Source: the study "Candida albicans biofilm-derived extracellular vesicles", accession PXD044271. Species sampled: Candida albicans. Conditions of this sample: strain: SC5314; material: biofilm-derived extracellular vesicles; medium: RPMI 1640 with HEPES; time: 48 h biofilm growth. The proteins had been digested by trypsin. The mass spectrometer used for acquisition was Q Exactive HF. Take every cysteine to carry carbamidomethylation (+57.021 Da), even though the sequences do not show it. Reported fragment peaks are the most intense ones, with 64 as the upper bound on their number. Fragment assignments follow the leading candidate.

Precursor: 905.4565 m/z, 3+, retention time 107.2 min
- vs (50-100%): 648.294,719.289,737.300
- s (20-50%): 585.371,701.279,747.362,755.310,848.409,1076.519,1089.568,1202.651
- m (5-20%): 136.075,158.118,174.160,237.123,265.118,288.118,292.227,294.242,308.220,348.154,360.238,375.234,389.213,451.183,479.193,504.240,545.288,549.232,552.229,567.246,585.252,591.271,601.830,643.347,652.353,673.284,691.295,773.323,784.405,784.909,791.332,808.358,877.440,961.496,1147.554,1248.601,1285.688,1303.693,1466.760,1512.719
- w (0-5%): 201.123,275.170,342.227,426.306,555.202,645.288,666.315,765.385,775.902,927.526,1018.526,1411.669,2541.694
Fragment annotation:
  136.075 Imm-Y
  201.123 VT internal
  237.123 TY-28 internal
  265.118 TY internal
  275.170 y2
  288.118 TAD internal
  389.213 y3
  451.183 YTAD internal
  504.240 y4
  545.288 b11^2+
  591.271 y5
  601.830 b12^2+
  643.347 b13-18^2+
  648.294 y6
  652.353 b13^2+
  747.362 y7
  784.405 b15^2+
  784.909 b15^2+ isotope
  848.409 y8
  877.440 b17^2+
  961.496 y9
  1018.526 b10
  1076.519 y10
  1089.568 b11
  1147.554 y11
  1202.651 b12
  1248.601 y12
  1285.688 b13-18
  1303.693 b13
  1411.669 y13
  1466.760 b14
  1512.719 y14
Assignment: GPVAVTLHNEAITYTADITVGSDNQK
Conf.: high
Mods: none | Precursor error: -3.0 ppm | Bond coverage: 15 of 25 | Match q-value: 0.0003 | Precursor neutral mass: 2713.348 Da